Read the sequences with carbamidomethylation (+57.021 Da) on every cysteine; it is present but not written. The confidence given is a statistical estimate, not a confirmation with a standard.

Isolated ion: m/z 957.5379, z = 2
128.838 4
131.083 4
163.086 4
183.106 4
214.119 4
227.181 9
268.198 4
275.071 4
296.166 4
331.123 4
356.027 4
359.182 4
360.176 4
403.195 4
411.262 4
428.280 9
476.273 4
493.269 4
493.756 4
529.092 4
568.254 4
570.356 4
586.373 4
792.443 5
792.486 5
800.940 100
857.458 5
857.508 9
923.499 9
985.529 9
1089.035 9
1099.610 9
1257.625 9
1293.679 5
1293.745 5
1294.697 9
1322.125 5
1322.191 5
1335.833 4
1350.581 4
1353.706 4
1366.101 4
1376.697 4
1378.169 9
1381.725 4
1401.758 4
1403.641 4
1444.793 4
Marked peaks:
ion	m/z
y6	586.373
y9 +SYS	923.499
y12 +EQL	1293.679
y15^2+ +PPL	800.940
b4	411.262
b13-18	1381.725
Leading candidate: VTLPPLEQLSYSALLGGR
Confidence in the match: probable
Elemental formula: C87H144N22O26 | Explained intensity: 37% | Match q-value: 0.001 | Observed mass: 1913.061 Da

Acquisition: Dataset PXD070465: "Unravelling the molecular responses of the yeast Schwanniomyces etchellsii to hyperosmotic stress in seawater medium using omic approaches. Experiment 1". Sample details: organism: Schwanniomyces etchellsii; strain: CECT 11406; material: yeast cells. enzyme=trypsin. The instrument was TripleTOF 6600+.